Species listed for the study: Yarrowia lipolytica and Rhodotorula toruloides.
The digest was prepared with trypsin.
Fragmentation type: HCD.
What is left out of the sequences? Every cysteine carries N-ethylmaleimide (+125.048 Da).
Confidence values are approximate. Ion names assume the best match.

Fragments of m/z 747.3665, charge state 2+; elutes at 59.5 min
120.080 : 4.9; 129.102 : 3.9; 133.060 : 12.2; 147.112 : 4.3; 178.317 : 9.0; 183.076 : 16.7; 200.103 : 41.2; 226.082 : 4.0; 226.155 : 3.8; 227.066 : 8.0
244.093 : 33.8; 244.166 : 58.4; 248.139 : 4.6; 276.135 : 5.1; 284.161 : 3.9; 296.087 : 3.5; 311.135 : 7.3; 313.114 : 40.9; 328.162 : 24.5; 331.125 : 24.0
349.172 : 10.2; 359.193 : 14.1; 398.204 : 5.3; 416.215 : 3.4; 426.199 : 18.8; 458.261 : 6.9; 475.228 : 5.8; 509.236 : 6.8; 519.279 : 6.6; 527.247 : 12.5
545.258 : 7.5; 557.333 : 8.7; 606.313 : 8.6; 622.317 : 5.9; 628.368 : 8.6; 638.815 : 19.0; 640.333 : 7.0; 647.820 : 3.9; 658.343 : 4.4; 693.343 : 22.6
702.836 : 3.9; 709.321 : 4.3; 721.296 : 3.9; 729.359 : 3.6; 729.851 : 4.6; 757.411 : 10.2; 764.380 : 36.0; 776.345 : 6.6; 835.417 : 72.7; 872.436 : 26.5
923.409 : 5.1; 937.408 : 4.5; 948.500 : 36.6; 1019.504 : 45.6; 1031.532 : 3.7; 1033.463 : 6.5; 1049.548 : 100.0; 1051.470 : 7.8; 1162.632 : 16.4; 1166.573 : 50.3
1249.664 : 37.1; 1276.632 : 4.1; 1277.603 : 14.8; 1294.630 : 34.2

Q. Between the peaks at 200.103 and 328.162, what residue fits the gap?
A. Observed difference: 128.059. Matching residue: glutamine (Q). Residue mass: 128.059.

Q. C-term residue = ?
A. Lysine, written K.

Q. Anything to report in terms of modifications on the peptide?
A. Modifications to report: none.

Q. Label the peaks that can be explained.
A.
mz,ion
147.112,y1
244.166,y2
359.193,y3
458.261,y4
557.333,y5
628.368,y6
757.411,y7
872.436,y8
1019.504,y9
1166.573,y10
1294.630,y11
647.820,y11 2+
200.103,b2
328.162,b3
475.228,b4
937.408,b8
129.102,y1-H2O
226.155,y2-H2O
1276.632,y11-H2O
1277.603,y11-NH3
638.815,y11-H2O 2+
183.076,b2-NH3
311.135,b3-NH3
248.139,internal-QF-CO
276.135,internal-QF
120.080,immonium F

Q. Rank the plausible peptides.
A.
- AQQFFDEAVVDPK	high
Another precursor seems to contribute: DQSITIAASSGLSDK (2+), giving b2 244.093, b3 331.125, y3 349.172, y5 519.279, b5 545.258, y6 606.313, b6 658.343, y7 693.343, y8 764.380, y9 835.417, y10 948.500, y11 1049.548, y12 1162.632, y13 1249.664